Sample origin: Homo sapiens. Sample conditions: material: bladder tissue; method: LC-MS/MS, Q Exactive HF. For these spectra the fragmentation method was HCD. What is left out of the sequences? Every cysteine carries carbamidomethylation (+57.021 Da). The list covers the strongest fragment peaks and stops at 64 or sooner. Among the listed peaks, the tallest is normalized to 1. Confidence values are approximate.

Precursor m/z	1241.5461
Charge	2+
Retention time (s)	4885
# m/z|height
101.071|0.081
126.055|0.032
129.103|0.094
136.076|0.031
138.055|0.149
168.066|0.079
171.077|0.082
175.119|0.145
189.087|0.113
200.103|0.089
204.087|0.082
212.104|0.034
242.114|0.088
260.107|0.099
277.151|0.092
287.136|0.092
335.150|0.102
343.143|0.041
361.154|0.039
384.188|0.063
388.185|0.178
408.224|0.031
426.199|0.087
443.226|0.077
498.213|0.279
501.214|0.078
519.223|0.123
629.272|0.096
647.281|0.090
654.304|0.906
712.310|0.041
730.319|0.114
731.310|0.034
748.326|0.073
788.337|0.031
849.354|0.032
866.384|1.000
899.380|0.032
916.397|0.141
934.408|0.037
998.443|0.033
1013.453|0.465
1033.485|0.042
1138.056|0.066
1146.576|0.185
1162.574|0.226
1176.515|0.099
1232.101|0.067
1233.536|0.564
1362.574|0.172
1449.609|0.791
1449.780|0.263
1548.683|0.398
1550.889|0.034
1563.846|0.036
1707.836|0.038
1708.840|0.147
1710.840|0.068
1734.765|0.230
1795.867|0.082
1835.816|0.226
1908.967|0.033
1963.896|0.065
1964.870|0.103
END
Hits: {"TSAQMQTWVSEGYFPDGVYCR": "99%"}
Modifications: only the fixed ones
Elemental formula: C109H156N28O35S2
Mass error: +1.9 ppm
Share of listed intensity explained: 75%
Backbone bonds with an ion: 16 of 20
From protein: CD2 antigen cytoplasmic tail-binding protein 2 (CD2BP2, O95400)
Species: Homo sapiens
Observed mass: 2481.078 Da
What each peak is: 101.071 is imm Q; 136.076 is imm Y; 171.077 is b2-18; 175.119 is y1; 189.087 is b2; 200.103 is int(AQ); 242.114 is b3-18; 260.107 is int(QM); 287.136 is int(SAQ); 335.150 is y2; 343.143 is int(MQT-18); 361.154 is int(MQT); 388.185 is b4; 498.213 is y3; 501.214 is b5-18; 519.223 is b5; 629.272 is b6-18; 647.281 is b6; 654.304 is y5; 730.319 is b7-18; 731.310 is b7-17; 748.326 is b7; 849.354 is y7-17; 866.384 is y7; 916.397 is b8-18; 934.408 is b8; 1013.453 is y8; 1033.485 is b9; 1176.515 is y9; 1233.536 is y10; 1362.574 is y11; 1449.609 is y12; 1548.683 is y13; 1734.765 is y14; 1835.816 is y15